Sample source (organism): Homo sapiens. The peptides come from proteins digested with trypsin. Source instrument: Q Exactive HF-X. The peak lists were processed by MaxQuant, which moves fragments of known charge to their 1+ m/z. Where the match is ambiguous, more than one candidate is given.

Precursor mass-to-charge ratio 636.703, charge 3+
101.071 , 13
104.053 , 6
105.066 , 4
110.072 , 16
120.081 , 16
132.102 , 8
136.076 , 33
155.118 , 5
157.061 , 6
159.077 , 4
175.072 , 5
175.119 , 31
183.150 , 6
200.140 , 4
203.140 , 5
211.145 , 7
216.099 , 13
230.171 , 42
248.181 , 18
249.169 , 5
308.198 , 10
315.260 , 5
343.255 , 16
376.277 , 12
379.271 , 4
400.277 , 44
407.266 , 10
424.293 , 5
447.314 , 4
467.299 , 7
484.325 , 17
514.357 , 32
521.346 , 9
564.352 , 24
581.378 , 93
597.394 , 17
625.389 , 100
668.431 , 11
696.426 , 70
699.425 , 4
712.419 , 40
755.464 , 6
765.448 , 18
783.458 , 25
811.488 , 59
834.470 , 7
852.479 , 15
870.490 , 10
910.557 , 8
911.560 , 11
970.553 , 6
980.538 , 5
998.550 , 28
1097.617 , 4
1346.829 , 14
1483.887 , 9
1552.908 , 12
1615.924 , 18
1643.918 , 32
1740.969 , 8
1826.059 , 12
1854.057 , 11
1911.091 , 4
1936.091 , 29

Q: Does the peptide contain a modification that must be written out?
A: The answer is yes: a TMT 6/10/11-plex tag on the N-terminus.

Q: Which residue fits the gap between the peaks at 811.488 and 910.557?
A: Observed difference: 99.069. Matching residue: valine (V). Residue mass: 99.068.

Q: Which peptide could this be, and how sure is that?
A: [+229.1629]-LGPQASSQVVMPPLVR (confident, 99%)

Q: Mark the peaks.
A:
Imm-Q	101.071
Imm-M	104.053
internal SS-H2O	157.061
internal AS	159.077
internal SS	175.072
y1	175.119
internal PL-CO	183.150
internal PL	211.145
internal SQ	216.099
cleaved tag	230.171
internal PPL	308.198
a1	315.260
b1	343.255
b2	400.277
internal PPLV	407.266
y4-NH3	467.299
y4	484.325
y5-NH3	564.352
y5	581.378
a4	597.394
b4	625.389
a5	668.431
b5	696.426
y6	712.419
a6	755.464
b6-H2O	765.448
b6	783.458
y7	811.488
b7-H2O	852.479
b7	870.490
y8	910.557
a8	970.553
b8-H2O	980.538
b8	998.550
b9	1097.617